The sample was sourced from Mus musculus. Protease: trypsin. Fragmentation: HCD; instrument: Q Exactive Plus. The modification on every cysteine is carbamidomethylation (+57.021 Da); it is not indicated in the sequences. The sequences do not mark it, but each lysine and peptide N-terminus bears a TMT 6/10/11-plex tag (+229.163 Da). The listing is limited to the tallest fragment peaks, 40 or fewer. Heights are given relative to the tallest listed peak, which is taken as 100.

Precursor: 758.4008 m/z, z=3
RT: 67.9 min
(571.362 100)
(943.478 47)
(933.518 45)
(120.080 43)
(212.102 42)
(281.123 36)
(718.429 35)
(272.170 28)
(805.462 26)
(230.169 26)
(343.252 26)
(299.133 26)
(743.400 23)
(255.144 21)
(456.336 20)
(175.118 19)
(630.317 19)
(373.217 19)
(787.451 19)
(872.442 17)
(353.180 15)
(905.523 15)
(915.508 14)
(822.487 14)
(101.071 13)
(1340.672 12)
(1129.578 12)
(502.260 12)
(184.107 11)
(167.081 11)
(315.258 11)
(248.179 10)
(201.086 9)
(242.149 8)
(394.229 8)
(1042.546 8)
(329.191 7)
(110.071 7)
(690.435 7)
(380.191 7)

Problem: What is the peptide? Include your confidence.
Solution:
  LLDFSQPNSVAELQETPR: 99%

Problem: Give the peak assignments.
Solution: {"571.362": "b3", "943.478": "y8", "933.518": "b6", "120.080": "F immonium", "212.102": "internal PN", "281.123": "internal PNS-H2O", "718.429": "b4", "272.170": "y2", "805.462": "b5", "230.169": "intact tag", "343.252": "b1", "299.133": "internal PNS", "743.400": "y6", "255.144": "y2-NH3", "456.336": "b2", "175.118": "y1", "630.317": "y5", "373.217": "y3", "787.451": "b5-H2O", "872.442": "y7", "905.523": "a6", "915.508": "b6-H2O", "101.071": "Q immonium", "1340.672": "y12", "1129.578": "y10", "502.260": "y4", "184.107": "internal PN-CO", "315.258": "a1", "201.086": "internal AE", "242.149": "internal LQ", "1042.546": "y9", "690.435": "a4"}

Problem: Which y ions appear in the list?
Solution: y1, y2, y3, y4, y5, y6, y7, y8, y9, y10 and y12.